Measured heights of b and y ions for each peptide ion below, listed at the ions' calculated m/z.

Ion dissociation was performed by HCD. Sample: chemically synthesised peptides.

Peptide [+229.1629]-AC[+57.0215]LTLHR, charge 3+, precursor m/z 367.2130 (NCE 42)
mz 156.593 intens 8.0 "y2 2+"
mz 175.119 intens 94.0 "y1"
mz 301.207 intens 92.0 "b1"
mz 312.178 intens 43.0 "y2"
mz 425.262 intens 28.0 "y3"
mz 461.238 intens 100.0 "b2"
mz 526.310 intens 16.0 "y4"
mz 574.322 intens 8.0 "b3"
mz 675.370 intens 2.0 "b4"

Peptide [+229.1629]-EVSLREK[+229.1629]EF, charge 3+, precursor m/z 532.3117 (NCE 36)
mz 166.086 intens 27.0 "y1"
mz 359.213 intens 36.0 "b1"
mz 407.753 intens 18.0 "b5 2+"
mz 458.281 intens 58.0 "b2"
mz 469.269 intens 10.0 "y5 2+"
mz 472.274 intens 6.0 "b6 2+"
mz 525.811 intens 6.0 "y6 2+"
mz 545.313 intens 100.0 "b3"
mz 618.861 intens 51.0 "y8 2+"
mz 652.387 intens 33.0 "y3"
mz 658.397 intens 29.0 "b4"
mz 781.429 intens 42.0 "y4"
mz 943.541 intens 9.0 "b6"

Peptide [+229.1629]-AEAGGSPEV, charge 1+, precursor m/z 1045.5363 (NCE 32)
mz 301.207 intens 19.0 "b1"
mz 344.182 intens 19.0 "y3"
mz 430.250 intens 48.0 "b2"
mz 431.214 intens 2.0 "y4"
mz 501.287 intens 32.0 "b3"
mz 558.308 intens 26.0 "b4"
mz 615.330 intens 44.0 "b5"
mz 616.294 intens 1.0 "y7"
mz 702.362 intens 100.0 "b6"
mz 745.336 intens 1.0 "y8"
mz 799.415 intens 2.0 "b7"
mz 928.457 intens 24.0 "b8"

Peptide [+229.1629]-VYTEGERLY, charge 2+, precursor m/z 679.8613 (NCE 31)
mz 182.081 intens 11.0 "y1"
mz 295.165 intens 10.0 "y2"
mz 329.239 intens 48.0 "b1"
mz 451.266 intens 23.0 "y3"
mz 492.302 intens 21.0 "b2"
mz 532.782 intens 100.0 "b7 2+"
mz 589.324 intens 26.0 "b8 2+"
mz 593.350 intens 19.0 "b3"
mz 637.330 intens 53.0 "y5"
mz 722.392 intens 57.0 "b4"
mz 766.373 intens 10.0 "y6"
mz 779.414 intens 22.0 "b5"
mz 867.421 intens 29.0 "y7"
mz 908.456 intens 38.0 "b6"
mz 1030.484 intens 82.0 "y8"

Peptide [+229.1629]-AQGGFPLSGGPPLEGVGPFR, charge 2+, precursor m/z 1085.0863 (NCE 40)
mz 175.119 intens 38.0 "y1"
mz 301.207 intens 80.0 "b1"
mz 322.187 intens 2.0 "y2"
mz 419.240 intens 13.0 "y3"
mz 429.266 intens 53.0 "b2"
mz 476.262 intens 27.0 "y4"
mz 486.287 intens 39.0 "b3"
mz 543.309 intens 100.0 "b4"
mz 575.330 intens 10.0 "y5"
mz 632.352 intens 97.0 "y6"
mz 690.377 intens 94.0 "b5"
mz 761.394 intens 13.0 "y7"
mz 787.430 intens 12.0 "b6"
mz 874.478 intens 5.0 "y8"
mz 900.514 intens 21.0 "b7"
mz 971.531 intens 14.0 "y9"
mz 987.546 intens 13.0 "b8"
mz 1044.568 intens 13.0 "b9"
mz 1068.584 intens 35.0 "y10"
mz 1101.589 intens 37.0 "b10"
mz 1125.605 intens 18.0 "y11"
mz 1182.627 intens 34.0 "y12"
mz 1198.642 intens 4.0 "b11"
mz 1269.659 intens 40.0 "y13"
mz 1382.743 intens 12.0 "y14"
mz 1479.795 intens 87.0 "y15"
mz 1537.821 intens 2.0 "b14"
mz 1594.843 intens 3.0 "b15"
mz 1626.864 intens 7.0 "y16"
mz 1683.885 intens 9.0 "y17"
mz 1740.907 intens 16.0 "y18"
mz 1868.965 intens 7.0 "y19"